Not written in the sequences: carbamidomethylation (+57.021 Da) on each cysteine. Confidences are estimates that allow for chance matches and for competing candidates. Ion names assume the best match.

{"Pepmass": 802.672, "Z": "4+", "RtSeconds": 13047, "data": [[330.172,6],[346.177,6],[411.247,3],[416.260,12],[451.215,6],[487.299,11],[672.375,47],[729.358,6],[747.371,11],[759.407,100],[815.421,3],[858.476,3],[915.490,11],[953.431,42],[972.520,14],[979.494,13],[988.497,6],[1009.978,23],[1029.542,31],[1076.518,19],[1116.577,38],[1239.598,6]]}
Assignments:
y4: 416.26
b4-NH3: 451.22
y5: 487.30
y7: 672.38
y8: 759.41
b14²⁺: 815.42
y9: 858.48
y10: 915.49
y11: 972.52
b17-NH3²⁺: 988.50
y12: 1029.54
y13: 1116.58
Candidate sequences:
  QPLELTESVEKFDIYVTVSGGGVSGQAGAIR - 0.90
Mods: none
Intensity explained: 67%
Backbone bonds with an ion: 10 of 30
Organism: Pseudomonas putida
Residues the ladder does not order: Q1-I14, Y15-V18, G25-Q26, G28-R31

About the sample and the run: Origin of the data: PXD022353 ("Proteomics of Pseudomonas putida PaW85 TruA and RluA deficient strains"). Taxonomy: Pseudomonas putida KT2440. Recorded for this sample: strain: PaW85 (KT2440 isogenic); material: whole cells; genotype: truA deletion; medium: M9 glucose + casamino acids; time: mid-log phase. Enzyme: trypsin. Acquisition instrument: LTQ Orbitrap XL.